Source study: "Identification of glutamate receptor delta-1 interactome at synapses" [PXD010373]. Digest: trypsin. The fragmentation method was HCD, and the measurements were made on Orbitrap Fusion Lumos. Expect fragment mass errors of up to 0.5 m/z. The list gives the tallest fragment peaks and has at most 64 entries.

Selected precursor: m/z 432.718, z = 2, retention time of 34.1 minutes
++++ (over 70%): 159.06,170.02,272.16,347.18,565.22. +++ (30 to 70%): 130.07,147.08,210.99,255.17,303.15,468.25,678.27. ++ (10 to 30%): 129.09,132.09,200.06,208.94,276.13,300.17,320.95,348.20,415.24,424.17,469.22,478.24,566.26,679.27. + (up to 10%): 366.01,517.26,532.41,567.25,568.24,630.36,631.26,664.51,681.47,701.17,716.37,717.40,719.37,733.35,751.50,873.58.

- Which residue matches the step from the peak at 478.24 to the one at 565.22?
  The separation is 86.98, consistent with serine (S) at residue mass 87.03.

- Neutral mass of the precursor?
  The calculation (m/z − 1.00728) × 2 returns 863.421 Da.

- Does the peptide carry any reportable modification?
  No, none to report.

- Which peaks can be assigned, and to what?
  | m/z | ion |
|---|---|
| 147.08 | y1 |
| 276.13 | y2 |
| 347.18 | y3 |
| 478.24 | y4 |
| 565.22 | y5 |
| 678.27 | y6 |
| 300.17 | b2 |
| 129.09 | y1-H2O |
| 130.07 | y1-NH3 |
| 272.16 | a2 |
| 566.26 | y5 M+1 |
| 679.27 | y6 M+1 |

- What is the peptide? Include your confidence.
  WLSMAEK
Est. probability: 99%

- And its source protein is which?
  Phospholipid phosphatase-related protein type 3 (Plppr3, A0A0R3P9D0), residues 517 to 523.

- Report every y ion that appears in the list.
  y1, y2, y3, y4, y5 and y6.

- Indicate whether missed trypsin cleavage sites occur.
  Zero missed sites.

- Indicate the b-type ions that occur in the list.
  b2.